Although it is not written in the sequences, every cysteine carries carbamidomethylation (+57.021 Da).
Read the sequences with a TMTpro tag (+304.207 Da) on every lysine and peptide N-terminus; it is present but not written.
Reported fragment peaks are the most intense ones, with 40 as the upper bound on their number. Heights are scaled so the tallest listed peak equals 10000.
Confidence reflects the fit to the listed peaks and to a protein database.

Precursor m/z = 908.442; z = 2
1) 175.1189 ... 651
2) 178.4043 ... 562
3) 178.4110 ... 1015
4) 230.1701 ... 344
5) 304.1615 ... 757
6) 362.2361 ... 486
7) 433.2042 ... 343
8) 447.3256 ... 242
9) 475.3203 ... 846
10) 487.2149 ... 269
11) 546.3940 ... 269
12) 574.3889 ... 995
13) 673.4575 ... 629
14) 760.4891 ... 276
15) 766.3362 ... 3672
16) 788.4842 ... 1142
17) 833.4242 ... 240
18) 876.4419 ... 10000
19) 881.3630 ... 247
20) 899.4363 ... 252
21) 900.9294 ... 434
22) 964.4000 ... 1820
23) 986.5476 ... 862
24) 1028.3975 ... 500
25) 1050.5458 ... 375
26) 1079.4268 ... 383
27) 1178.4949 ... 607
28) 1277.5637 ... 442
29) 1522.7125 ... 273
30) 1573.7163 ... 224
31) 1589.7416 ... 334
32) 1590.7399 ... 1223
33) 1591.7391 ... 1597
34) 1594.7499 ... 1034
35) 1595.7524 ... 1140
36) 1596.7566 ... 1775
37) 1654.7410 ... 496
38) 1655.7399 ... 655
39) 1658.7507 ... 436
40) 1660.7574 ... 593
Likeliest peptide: GLVVDM[Oxidation]DGFEEER (confidence 99%)
Modified residues: oxidation on M6 | Elemental formula: C71[13C]7H123N17[15N]2O28S | Backbone bonds with an ion: 10 of 12 | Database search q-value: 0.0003 | Species: Homo sapiens | Order not shown by the fragments: G8-E10
Ion assignments: 175.1189 [y1], 304.1615 [y2], 362.2361 [b1], 433.2042 [y3], 447.3256 [a2], 475.3203 [b2], 546.3940 [a3], 574.3889 [b3], 673.4575 [b4], 760.4891 [a5], 766.3362 [y6], 788.4842 [b5], 876.4419 [p-64^2], 881.3630 [y7], 899.4363 [p-18^2], 964.4000 [y8-64], 986.5476 [b7-64], 1028.3975 [y8], 1050.5458 [b7], 1079.4268 [y9-64], 1178.4949 [y10-64], 1277.5637 [y11-64]

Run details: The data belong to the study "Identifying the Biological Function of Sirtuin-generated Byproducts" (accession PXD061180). The sample is from Homo sapiens. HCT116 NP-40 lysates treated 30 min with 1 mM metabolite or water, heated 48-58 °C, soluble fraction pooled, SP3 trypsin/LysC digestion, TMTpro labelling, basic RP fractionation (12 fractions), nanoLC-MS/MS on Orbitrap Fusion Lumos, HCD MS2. Experimental condition: strain: HCT116; material: cell lysate; extract: soluble fraction after 48-58 °C heat gradient; multiplexed treatments: water control, O-acetyl-ADP-ribose, ADP-ribose, nicotinamide, NAD, AMP (1 mM each). Digestion of the proteins employed trypsin. Instrument and fragmentation method: Orbitrap Fusion Lumos, HCD.